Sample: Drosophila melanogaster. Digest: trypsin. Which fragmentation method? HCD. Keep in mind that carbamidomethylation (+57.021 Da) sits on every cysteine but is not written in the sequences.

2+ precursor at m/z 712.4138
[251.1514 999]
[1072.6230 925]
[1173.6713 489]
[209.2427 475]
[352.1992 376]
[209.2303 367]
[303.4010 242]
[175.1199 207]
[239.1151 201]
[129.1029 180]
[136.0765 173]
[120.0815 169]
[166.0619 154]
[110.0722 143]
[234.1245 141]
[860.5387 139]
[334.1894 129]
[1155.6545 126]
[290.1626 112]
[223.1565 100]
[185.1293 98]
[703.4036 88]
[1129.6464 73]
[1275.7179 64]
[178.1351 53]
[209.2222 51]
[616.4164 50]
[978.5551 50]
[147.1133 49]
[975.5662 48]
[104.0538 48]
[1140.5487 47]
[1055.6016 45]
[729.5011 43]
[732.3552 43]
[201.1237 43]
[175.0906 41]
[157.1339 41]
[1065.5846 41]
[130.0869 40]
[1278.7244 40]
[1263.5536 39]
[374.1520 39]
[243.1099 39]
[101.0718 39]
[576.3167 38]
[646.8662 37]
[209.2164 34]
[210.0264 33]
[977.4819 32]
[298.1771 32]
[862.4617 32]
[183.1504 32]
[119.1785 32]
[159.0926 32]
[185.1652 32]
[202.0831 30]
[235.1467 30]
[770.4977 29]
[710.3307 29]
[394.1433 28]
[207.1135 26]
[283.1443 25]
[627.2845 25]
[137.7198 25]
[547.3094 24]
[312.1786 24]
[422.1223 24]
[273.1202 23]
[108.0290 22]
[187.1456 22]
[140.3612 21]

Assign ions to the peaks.
175.1199 is y1 | 616.4164 is y5 | 729.5011 is y6 | 860.5387 is y7 | 975.5662 is y8 | 1072.6230 is y9 | 1173.6713 is y10 | 251.1514 is b2 | 352.1992 is b3 | 1055.6016 is y9-NH3 | 1155.6545 is y10-H2O | 646.8662 is y11-H2O²⁺ | 334.1894 is b3-H2O | 223.1565 is a2 | 703.4036 is precursor-H2O²⁺ | 201.1237 is internal-IS | 239.1151 is internal-HT | 104.0538 is imm. M | 110.0722 is imm. H

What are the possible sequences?
LHTPDMISLLKR (very high, 99%)

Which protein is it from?
glutaryl-CoA dehydrogenase (ETF) (152078_at, Q9VMC6), residues 344 to 355.

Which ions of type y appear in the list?
y1, y5, y6, y7, y8, y9 and y10.